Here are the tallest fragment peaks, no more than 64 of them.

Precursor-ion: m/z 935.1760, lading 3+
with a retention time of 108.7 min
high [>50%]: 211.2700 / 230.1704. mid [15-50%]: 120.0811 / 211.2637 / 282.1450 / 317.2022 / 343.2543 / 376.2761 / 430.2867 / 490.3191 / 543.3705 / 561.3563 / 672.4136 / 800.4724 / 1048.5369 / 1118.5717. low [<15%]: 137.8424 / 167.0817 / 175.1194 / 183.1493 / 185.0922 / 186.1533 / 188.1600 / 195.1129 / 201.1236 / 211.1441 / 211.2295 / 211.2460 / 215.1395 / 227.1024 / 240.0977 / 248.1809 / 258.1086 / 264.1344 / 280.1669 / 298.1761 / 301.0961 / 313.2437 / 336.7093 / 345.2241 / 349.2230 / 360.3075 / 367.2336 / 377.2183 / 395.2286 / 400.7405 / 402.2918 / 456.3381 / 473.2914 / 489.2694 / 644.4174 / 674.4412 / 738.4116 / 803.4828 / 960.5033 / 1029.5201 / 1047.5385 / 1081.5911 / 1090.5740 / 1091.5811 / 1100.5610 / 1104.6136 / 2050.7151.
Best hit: [TMT6plex]-SLIEQC[Carbamidomethyl]SAPLPPSIFMELANK[TMT6plex]
Confidence: 99%
Mods: a TMT 6/10/11-plex tag on the N-terminus, carbamidomethylation on C6 and a TMT 6/10/11-plex tag on K21
Formula: C120[13C]8H209N27[15N]2O36S2
Precursor mass error: -0.1 ppm
Intensity explained: 71%
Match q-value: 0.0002
Protein: Farnesyl pyrophosphate synthase (Fdps, Q920E5)
Protein's organism: Mus musculus
Neutral mass: 2802.506 Da
Order taken from the database: P9-L10, P11-I14, F15-M16
Fragment annotation: {"120.0811": "F immonium", "167.0817": "int. PS-H2O", "183.1493": "int. PL-CO", "185.0922": "int. PS", "195.1129": "int. PP", "201.1236": "int. SI", "211.1441": "int. PL", "230.1704": "whole tag", "240.0977": "int. EQ-H2O", "258.1086": "int. EQ", "264.1344": "int. PPS-H2O", "280.1669": "int. PSI-H2O", "282.1450": "int. PPS", "298.1761": "int. PSI", "317.2022": "b1", "376.2761": "y1", "395.2286": "int. LPPS", "402.2918": "a2", "430.2867": "b2", "473.2914": "y2-NH3", "490.3191": "y2", "543.3705": "b3", "561.3563": "y3", "644.4174": "a4", "672.4136": "b4", "674.4412": "y4", "738.4116": "y11^2", "800.4724": "b5", "803.4828": "y5", "960.5033": "b6", "1029.5201": "b7-H2O", "1047.5385": "b7", "1081.5911": "y7", "1090.5740": "a8", "1091.5811": "a8 isotope", "1100.5610": "b8-H2O", "1118.5717": "b8"}

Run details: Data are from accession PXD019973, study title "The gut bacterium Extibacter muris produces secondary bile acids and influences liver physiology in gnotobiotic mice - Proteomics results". Derived from Mus musculus. Sample details: material: liver. The digest was prepared with trypsin. Mass spectrometer used: Q Exactive HF.